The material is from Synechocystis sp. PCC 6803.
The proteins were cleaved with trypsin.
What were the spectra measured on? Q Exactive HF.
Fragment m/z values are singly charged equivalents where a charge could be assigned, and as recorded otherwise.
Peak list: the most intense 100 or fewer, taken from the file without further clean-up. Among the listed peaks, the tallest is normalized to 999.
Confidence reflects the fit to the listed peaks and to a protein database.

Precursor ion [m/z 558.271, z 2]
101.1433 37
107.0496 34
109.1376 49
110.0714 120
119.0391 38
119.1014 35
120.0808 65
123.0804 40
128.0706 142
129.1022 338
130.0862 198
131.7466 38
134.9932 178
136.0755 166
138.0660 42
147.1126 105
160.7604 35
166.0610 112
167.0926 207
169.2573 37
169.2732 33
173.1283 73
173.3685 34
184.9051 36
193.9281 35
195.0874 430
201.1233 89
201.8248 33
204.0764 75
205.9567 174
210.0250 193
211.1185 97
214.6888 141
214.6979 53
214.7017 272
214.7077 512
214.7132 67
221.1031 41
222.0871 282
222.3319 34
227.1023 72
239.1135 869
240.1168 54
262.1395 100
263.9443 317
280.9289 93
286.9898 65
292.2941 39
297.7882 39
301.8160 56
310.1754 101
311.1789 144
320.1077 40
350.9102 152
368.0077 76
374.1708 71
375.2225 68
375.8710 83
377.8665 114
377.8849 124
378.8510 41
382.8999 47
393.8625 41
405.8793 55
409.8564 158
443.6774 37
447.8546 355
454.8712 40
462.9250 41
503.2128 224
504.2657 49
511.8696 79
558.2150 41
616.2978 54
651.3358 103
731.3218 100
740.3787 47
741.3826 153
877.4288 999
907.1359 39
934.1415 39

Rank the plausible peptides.
THPEFEIDK, probability 99%

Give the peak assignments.
877.4288 = y(7); 239.1135 = b(2); 129.1022 = y(1)-H2O; 503.2128 = internal PEFE; 130.0862 = y(1)-NH3; 110.0714 = immonium H; 147.1126 = y(1); 651.3358 = y(5); 262.1395 = y(2); 731.3218 = internal PEFEID; 211.1185 = a(2); 374.1708 = internal PEF; 375.2225 = y(3); 120.0808 = immonium F; 240.1168 = b(2) 13C; 616.2978 = internal PEFEI; 504.2657 = y(4); 221.1031 = b(2)-H2O

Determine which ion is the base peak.
The signal at m/z 877.4288 corresponds to y(7), namely the last 7 residues (PEFEIDK), charge 1+.

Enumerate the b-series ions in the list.
b2.

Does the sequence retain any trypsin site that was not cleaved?
There are none.

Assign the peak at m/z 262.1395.
For m/z 262.1395, the assignment is y(2): the last 2 residues (DK), charge 1+.